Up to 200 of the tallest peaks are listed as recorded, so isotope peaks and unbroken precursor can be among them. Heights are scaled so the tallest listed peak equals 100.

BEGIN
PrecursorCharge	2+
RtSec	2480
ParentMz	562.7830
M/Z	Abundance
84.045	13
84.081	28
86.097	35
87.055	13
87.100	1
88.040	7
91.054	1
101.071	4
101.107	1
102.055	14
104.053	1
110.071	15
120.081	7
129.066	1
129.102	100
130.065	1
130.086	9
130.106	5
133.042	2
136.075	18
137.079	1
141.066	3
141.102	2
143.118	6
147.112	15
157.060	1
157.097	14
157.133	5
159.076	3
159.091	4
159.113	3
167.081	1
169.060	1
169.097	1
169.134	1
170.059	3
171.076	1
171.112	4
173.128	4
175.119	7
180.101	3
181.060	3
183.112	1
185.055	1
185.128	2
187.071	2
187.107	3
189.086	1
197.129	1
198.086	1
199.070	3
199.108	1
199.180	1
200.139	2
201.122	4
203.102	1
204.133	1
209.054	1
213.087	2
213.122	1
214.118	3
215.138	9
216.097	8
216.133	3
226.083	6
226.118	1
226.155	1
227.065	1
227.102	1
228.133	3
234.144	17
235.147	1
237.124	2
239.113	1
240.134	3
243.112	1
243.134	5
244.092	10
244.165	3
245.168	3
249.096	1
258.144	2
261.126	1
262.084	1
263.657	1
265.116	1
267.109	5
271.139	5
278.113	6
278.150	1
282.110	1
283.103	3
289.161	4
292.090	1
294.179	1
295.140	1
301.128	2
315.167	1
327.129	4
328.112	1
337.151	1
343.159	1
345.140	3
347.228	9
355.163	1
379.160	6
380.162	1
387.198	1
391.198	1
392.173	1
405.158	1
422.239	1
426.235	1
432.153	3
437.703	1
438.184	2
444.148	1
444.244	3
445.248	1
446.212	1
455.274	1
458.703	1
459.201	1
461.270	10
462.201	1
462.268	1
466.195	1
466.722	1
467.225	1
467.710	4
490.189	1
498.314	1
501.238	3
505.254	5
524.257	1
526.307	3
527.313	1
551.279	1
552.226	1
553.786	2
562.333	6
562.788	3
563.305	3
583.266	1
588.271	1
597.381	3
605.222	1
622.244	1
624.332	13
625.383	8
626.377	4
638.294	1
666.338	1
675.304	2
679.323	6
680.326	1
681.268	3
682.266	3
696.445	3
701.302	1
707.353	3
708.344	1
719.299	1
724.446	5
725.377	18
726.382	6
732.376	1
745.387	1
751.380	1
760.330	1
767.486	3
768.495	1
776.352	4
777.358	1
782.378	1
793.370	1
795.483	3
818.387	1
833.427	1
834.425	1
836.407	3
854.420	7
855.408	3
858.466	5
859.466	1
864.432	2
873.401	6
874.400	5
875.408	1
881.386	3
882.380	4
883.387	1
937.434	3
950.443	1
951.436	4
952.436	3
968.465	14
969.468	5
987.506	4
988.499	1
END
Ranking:
1. GVNETYNLSK 0.99
Modifications: none
Calculated mass: 1123.5510 Da
Precursor error: +0.4 ppm
Bond coverage: 8 of 9
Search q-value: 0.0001
Source protein: protein kinase C (MEDL_68770, A0A8S3VQ86)
Protein positions: 833-842
Observed mass: 1123.551 Da
Peak annotations:
129.102	a2
86.097	immonium L/I
84.081	immonium K-NH3
725.377	y6
136.075	immonium Y
234.144	y2
147.112	y1
157.097	b2
102.055	immonium E
968.465	y8
624.332	y5
87.055	immonium N
84.045	immonium E-H2O
244.092	int(NE)
461.270	y4
130.086	y1-NH3
347.228	y3
216.097	int(NE-CO)
854.420	y7
278.113	int(YN)
873.401	b8-H2O
226.083	int(NE-H2O)
379.160	int(TYN)
726.382	y6 iso1
271.139	b3
874.400	b8-H2O iso1
969.468	y8 iso1
130.106	a2 iso1
173.128	int(LS-CO)
951.436	y8-NH3
201.122	int(LS)
327.129	int(NET-H2O)
444.244	y4-NH3
345.140	int(NET)
228.133	int(NL)
952.436	y8-NH3 iso1
836.407	y7-H2O
216.133	y2-H2O
214.118	int(VN)
237.124	int(TY-CO)
200.139	int(NL-CO)
101.107	immonium K
87.100	immonium L/I iso1
315.167	int(NLS)
265.116	int(TY)
235.147	y2 iso1
391.198	int(YNL)
445.248	y4-NH3 iso1
760.330	b7-H2O
343.159	int(VNE)
380.162	int(TYN) iso1
183.112	int(LS-H2O)
875.408	b8-H2O iso2
137.079	immonium Y iso1
Probable second peptide in the scan: LETVENC(cam)MK (2+, m/z 562.26): b2 243.134, y3 438.184, y4 552.226, y5 681.268, y7 881.386

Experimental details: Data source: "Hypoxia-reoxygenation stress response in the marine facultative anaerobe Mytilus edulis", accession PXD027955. This sample is of Mytilus edulis origin. Experimental condition: material: digestive gland mitochondria; extract: phosphoprotein enrichment; treatment: hypoxia-reoxygenation (10 min anoxia, 15 min reoxygenation). Peptides were produced with trypsin as the protease. The measurements were made on Q Exactive.